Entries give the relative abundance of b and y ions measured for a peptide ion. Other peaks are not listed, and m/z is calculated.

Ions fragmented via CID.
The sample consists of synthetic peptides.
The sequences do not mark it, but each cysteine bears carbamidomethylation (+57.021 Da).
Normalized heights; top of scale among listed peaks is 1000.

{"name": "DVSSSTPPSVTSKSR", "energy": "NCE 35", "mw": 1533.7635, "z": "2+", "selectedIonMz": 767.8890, "masses": [302.135, 389.167, 431.243, 477.278, 479.769, 530.293, 573.809, 577.246, 578.326, 617.325, 660.841, 677.394, 710.376, 861.479, 958.532, 1059.579, 1146.611, 1233.643, 1320.675], "heights": [20, 20, 20, 30, 260, 50, 20, 30, 80, 60, 200, 20, 100, 90, 1000, 120, 50, 20, 20], "label": ["b3", "b4", "y8++", "y4", "y9++", "y10++", "y11++", "b6", "y5", "y12++", "y13++", "y6", "y14++", "y8", "y9", "y10", "y11", "y12", "y13"]}

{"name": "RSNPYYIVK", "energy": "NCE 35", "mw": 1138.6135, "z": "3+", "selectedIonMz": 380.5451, "masses": [147.113, 228.122, 244.140, 246.181, 261.668, 309.653, 343.200, 358.183, 359.265, 391.185, 447.727, 448.747, 455.236, 497.261, 522.329, 618.299, 685.392, 782.445], "heights": [170, 170, 100, 30, 70, 440, 20, 310, 260, 390, 50, 40, 80, 100, 1000, 70, 40, 10], "label": ["y1", "b4++", "b2", "y2", "y4++", "b5++", "y5++", "b3", "y3", "b6++", "b7++", "y7++", "b4", "b8++", "y4", "b5", "y5", "y6"]}

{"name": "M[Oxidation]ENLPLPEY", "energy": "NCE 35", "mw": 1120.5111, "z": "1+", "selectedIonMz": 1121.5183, "masses": [391.128, 408.177, 504.212, 521.261, 601.265, 618.313, 714.349, 731.397, 811.402, 845.440, 940.444], "heights": [90, 460, 410, 30, 80, 1000, 880, 140, 30, 50, 640], "label": ["b3", "y3", "b4", "y4", "b5", "y5", "b6", "y6", "b7", "y7", "b8"]}

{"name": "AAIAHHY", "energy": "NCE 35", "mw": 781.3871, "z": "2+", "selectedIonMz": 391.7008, "masses": [143.081, 182.081, 256.166, 301.164, 319.140, 320.664, 327.203, 356.182, 456.199, 464.262, 527.236, 601.320, 640.320, 711.357], "heights": [90, 80, 130, 40, 120, 1000, 60, 250, 210, 30, 550, 120, 390, 20], "label": ["b2", "y1", "b3", "b6++", "y2", "y5++", "b4", "y6++", "y3", "b5", "y4", "b6", "y5", "y6"]}

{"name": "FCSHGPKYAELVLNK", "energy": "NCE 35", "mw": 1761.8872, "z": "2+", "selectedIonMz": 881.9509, "masses": [261.156, 308.106, 374.240, 395.138, 407.687, 473.308, 489.219, 524.737, 532.197, 539.319, 586.392, 587.845, 589.219, 616.356, 645.800, 684.885, 686.271, 695.335, 715.435, 728.401, 751.877, 786.472, 808.898, 814.366, 949.535, 977.430, 1048.467, 1077.630, 1174.683, 1177.510, 1231.704, 1290.594, 1368.763, 1389.662, 1455.795, 1502.746, 1616.789], "heights": [110, 50, 370, 40, 10, 180, 10, 30, 180, 10, 230, 90, 370, 70, 560, 490, 150, 780, 130, 540, 280, 220, 740, 180, 190, 70, 190, 30, 390, 420, 630, 360, 60, 1000, 60, 590, 60], "label": ["y2", "b2", "y3", "b3", "b7++", "y4", "b8++", "b9++", "b4", "y9++", "y5", "y10++", "b5", "y11++", "b11++", "y12++", "b6", "b12++", "y6", "y13++", "b13++", "y7", "b14++", "b7", "y8", "b8", "b9", "y9", "y10", "b10", "y11", "b11", "y12", "b12", "y13", "b13", "b14"]}

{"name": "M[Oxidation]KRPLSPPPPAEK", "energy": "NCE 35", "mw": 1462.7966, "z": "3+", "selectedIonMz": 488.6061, "masses": [147.113, 216.623, 271.153, 276.155, 319.679, 321.691, 347.193, 365.207, 368.205, 411.721, 413.734, 432.239, 444.245, 462.260, 510.787, 516.790, 529.292, 541.298, 559.313, 594.832, 638.351, 642.376, 658.888, 659.353, 729.408, 735.404, 822.436], "heights": [30, 10, 30, 50, 150, 40, 20, 120, 1000, 50, 280, 60, 100, 250, 70, 20, 20, 280, 30, 170, 480, 80, 70, 370, 240, 230, 30], "label": ["y1", "b3++", "y5++", "y2", "y6++", "b5++", "y3", "b6++", "y7++", "y8++", "b7++", "b3", "y4", "b8++", "b9++", "y10++", "b4", "y5", "b10++", "b11++", "y6", "b5", "y12++", "b12++", "b6", "y7", "y8"]}

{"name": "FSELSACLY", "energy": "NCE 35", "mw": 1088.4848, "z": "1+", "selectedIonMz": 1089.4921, "masses": [364.150, 455.196, 477.234, 526.233, 564.266, 613.265, 635.304, 726.349, 795.334, 855.392, 908.418], "heights": [34, 102, 68, 45, 34, 136, 205, 170, 409, 114, 1000], "label": ["b3", "y3", "b4", "y4", "b5", "y5", "b6", "y6", "b7", "y7", "b8"]}